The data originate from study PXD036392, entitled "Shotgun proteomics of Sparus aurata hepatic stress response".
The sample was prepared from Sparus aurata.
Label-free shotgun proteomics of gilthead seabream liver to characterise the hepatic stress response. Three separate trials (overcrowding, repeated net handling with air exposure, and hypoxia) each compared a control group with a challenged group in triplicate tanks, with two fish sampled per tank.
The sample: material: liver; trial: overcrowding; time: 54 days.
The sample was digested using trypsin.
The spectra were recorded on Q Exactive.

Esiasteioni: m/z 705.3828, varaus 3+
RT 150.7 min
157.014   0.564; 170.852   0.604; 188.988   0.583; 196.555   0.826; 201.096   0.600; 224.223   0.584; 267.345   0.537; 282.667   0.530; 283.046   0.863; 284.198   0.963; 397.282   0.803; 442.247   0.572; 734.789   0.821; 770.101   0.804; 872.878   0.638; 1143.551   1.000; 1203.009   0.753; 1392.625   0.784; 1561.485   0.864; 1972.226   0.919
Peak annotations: y10+ at 1143.551; b3+ +LGI at 284.198; b4+ +L at 397.282
Sequence: LGILLGQYLGAFNLMDTFK
Estimated confidence: low
Observed mass: 2113.127 Da